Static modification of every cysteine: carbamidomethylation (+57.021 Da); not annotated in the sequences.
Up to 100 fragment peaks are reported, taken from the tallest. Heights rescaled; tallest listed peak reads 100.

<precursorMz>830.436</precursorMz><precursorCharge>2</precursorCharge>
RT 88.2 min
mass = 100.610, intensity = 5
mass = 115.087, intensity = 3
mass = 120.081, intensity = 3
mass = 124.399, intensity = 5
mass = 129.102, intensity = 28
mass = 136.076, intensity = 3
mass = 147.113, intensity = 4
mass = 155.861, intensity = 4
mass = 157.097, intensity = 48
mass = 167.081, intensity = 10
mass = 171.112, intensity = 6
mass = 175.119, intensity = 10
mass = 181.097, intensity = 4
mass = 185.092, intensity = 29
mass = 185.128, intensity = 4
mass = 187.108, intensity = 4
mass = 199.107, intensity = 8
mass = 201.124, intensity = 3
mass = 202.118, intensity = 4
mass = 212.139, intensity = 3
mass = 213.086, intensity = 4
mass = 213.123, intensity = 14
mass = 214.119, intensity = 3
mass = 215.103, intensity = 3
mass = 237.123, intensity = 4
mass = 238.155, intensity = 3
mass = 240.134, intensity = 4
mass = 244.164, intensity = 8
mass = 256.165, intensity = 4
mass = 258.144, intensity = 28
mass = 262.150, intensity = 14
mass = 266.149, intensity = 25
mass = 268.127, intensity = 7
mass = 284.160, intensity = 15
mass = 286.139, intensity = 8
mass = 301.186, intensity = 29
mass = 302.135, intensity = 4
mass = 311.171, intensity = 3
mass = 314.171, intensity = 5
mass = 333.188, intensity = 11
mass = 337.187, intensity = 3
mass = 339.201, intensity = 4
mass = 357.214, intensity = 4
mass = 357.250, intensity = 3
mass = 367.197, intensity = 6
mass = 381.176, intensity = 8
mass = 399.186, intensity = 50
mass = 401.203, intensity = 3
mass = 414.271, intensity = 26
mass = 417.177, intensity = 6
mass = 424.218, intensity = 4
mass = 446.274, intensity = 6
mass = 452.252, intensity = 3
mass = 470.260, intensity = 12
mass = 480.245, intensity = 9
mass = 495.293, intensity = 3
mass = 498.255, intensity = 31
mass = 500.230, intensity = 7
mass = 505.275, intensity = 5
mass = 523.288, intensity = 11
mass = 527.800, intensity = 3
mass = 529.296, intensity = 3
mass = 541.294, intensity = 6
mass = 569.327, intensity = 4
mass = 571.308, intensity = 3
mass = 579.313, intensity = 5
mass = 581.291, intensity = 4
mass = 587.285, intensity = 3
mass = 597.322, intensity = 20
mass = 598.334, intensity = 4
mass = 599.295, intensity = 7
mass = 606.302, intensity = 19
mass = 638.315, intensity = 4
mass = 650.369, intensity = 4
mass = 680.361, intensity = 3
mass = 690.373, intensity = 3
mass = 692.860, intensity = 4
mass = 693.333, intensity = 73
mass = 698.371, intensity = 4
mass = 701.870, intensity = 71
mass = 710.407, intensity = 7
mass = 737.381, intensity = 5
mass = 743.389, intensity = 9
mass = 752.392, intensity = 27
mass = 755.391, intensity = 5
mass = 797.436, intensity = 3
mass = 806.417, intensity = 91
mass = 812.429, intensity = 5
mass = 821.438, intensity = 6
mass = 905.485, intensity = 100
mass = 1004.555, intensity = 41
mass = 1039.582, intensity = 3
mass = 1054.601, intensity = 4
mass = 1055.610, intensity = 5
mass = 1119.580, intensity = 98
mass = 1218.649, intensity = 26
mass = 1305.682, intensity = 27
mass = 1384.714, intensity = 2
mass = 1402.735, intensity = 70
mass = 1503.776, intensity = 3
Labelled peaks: a(2) = 129.102, b(2) = 157.097, PS-H2O internal = 167.081, TP-CO internal = 171.112, y(1) = 175.119, TP-H2O internal = 181.097, PS internal = 185.092, LA internal = 185.128, SV internal = 187.108, TP internal = 199.107, VT internal = 201.124, VD internal = 215.103, b(3)-H2O = 240.134, b(3) = 258.144, y(2) = 262.150, PSV-H2O internal = 266.149, TPS-H2O internal = 268.127, PSV internal = 284.160, TPS internal = 286.139, SVD internal = 302.135, VDV internal = 314.171, y(3) = 333.188, b(4)-H2O = 337.187, PSVD internal = 399.186, SVDV internal = 401.203, b(5)-H2O = 424.218, y(4) = 446.274, PSVDV internal = 498.255, b(6)-H2O = 523.288, b(6) = 541.294, PSVDVV internal = 597.322, y(5) = 606.302, b(7)-H2O = 638.315, y(13)-H2O++ = 692.860, y(6) = 693.333, y(13)++ = 701.870, b(8)-H2O = 737.381, y(14)-H2O++ = 743.389, y(14)++ = 752.392, b(8) = 755.391, y(7) = 806.417, prec-H2O++ = 821.438, y(8) = 905.485, y(9) = 1004.555, y(10) = 1119.580, y(11) = 1218.649, y(12) = 1305.682, y(13)-H2O = 1384.714, y(13) = 1402.735, y(14) = 1503.776
Peptide candidates: {"GVTPSVDVVISCLASR": "90%"}
Mods: only the fixed ones | Molecular formula: C70H122N20O24S | Explained intensity: 80% | Observed mass: 1658.857 Da | Order not fixed by the main ion series: G1-V2

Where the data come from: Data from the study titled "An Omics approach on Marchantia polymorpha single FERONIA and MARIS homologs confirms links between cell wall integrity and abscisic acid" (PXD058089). Species of origin: Marchantia polymorpha. Thalli with rhizoids ground, urea/DTT extraction, chloroform-methanol precipitation, trypsin digest; pooled library SCX StageTip fractionation; EASY-nLC 1200 C18 nanoLC, Q Exactive Plus, data-dependent Top15 HCD. The proteins had been digested by trypsin. The mass spectrometer used was Q Exactive Plus, with HCD as the fragmentation method.